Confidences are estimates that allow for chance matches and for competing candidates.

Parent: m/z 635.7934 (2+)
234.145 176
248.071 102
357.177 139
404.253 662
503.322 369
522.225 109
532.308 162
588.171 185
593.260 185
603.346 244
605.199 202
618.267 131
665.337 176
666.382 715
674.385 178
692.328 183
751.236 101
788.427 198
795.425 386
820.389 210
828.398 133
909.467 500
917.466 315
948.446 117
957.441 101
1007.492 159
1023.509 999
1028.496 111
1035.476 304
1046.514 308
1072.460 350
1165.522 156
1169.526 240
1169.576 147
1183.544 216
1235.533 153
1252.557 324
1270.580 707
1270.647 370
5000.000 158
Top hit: SC(+57.02)NNEYVGISK - 0.99
Elemental formula: C52H83N15O20S; Calculated mass: 1269.5660 Da; Bonds covered: 8 of 10; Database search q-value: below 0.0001; From protein: Uncharacterized protein (EDS130_LOCUS20749, A0A816DHC8); Location: 184-194
Annotation:
234.145	y2
248.071	b2
404.253	y4
503.322	y5
588.171	b5-NH3
605.199	b5
666.382	y6
751.236	b6-NH3
795.425	y7
909.467	y8
1023.509	y9
1165.522	y10-H2O
1183.544	y10
1270.580	prec

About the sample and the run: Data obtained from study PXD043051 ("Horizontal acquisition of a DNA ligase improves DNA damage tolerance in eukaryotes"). This one is from Adineta vaga. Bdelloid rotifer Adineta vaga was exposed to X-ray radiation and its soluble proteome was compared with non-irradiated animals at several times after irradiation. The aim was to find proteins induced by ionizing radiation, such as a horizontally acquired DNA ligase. Conditions of this sample: material: whole animal soluble protein extract. Peptides were produced with trypsin as the protease. Instrument used: timsTOF Pro.